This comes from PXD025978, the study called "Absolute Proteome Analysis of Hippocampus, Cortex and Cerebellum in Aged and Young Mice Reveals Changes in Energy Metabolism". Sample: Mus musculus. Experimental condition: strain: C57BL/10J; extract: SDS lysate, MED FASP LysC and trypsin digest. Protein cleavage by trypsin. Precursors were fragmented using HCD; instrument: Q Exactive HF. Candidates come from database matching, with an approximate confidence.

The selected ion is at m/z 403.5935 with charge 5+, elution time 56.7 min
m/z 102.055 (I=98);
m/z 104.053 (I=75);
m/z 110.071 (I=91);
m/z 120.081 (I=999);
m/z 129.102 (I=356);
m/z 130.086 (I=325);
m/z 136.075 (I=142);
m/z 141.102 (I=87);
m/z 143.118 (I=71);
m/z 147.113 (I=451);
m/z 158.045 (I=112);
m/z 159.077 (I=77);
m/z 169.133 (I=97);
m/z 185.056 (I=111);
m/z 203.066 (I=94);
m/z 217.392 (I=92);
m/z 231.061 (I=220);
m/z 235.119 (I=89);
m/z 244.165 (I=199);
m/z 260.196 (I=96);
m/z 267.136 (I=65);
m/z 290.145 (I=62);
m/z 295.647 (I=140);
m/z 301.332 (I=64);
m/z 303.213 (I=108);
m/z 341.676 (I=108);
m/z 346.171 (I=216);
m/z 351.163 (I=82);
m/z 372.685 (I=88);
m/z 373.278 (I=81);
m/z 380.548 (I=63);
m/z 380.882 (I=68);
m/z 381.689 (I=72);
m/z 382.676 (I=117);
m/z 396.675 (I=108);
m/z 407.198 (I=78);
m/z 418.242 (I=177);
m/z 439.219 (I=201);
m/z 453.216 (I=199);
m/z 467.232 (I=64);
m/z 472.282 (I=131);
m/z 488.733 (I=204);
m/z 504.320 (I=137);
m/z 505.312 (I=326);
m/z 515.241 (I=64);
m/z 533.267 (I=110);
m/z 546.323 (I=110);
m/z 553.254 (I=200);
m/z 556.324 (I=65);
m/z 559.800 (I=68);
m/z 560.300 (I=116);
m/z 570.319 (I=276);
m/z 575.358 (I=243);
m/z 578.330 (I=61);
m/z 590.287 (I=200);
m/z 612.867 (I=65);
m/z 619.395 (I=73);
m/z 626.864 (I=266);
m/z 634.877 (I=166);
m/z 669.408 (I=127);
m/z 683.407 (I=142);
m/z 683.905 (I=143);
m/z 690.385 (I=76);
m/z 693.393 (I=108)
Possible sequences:
  GDYHRYLAEFATGN(deam)DRK 98%
Modified residues: deamidation on N14
Molecular formula: C88H128N26O29
Calculated mass: 2012.9341 Da
Share of listed intensity explained: 50%
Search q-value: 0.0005
Observed mass: 2012.931 Da
Annotated peaks: imm. E = 102.055, imm. H = 110.071, imm. F = 120.081, y1-H2O = 129.102, y1-NH3 = 130.086, imm. Y = 136.075, y1 = 147.113, internal TG = 159.077, internal N(deam)D-CO = 203.066, internal N(deam)D = 231.061, y4++ = 267.136, y5++ = 295.647, y2 = 303.213, y6++ = 346.171, y7-H2O++ = 372.685, y7++ = 381.689, b6++ = 396.675, y3 = 418.242, b7++ = 453.216, b8++ = 488.733, y4 = 533.267, b9++ = 553.254, y5 = 590.287